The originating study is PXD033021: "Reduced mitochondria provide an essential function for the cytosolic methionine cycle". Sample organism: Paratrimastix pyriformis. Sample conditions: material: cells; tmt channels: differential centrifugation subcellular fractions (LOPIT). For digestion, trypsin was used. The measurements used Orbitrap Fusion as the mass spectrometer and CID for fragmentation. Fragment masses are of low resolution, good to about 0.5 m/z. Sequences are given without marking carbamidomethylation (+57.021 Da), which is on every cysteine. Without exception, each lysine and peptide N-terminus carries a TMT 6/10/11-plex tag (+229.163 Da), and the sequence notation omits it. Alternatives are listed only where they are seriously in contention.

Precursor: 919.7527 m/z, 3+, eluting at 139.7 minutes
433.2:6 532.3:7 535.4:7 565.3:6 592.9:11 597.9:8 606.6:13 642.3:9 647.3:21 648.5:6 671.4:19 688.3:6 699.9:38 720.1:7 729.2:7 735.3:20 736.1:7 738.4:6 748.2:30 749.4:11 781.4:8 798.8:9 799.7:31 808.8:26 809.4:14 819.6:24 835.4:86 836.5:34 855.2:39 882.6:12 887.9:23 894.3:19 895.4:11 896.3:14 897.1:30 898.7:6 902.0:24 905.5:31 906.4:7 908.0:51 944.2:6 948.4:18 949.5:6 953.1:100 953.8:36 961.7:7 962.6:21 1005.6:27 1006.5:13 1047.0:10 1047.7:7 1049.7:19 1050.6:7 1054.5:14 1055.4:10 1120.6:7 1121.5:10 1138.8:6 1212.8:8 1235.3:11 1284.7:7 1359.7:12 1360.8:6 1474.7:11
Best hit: DGYTDLCGTFDYATLSTDELDR
Confidence in the match: high, 99%
Modified residues: only the fixed ones; Monoisotopic mass: 2756.2326 Da; Cleavages seen: 14 of 21; Protein: ATP-dependent RNA helicase RhlE (PAPYR_6451, A0ABQ8UGM7); Location: 1812-1833; Organism: Paratrimastix pyriformis; Observed mass: 2756.236 Da; Stretches of unproven order: D1-Y3, T4-D5, G8-T9, E19-R22
Marked peaks: 532.3 y4; 565.3 b3; 642.3 y11^2; 647.3 y5; 648.5 y5 13C; 699.9 y12^2; 748.2 y6; 749.4 y6 13C; 781.4 b5; 819.6 b12^2; 835.4 y7; 836.5 y7 13C; 855.2 b13^2; 894.3 b6; 895.4 b6 13C; 905.5 b14^2; 948.4 y8; 949.5 y8 13C; 953.1 b15-18^2; 1005.6 b16^2; 1049.7 y9; 1050.6 y9 13C; 1054.5 b7; 1055.4 b7 13C; 1120.6 y10; 1212.8 b9; 1359.7 b10; 1360.8 b10 13C; 1474.7 b11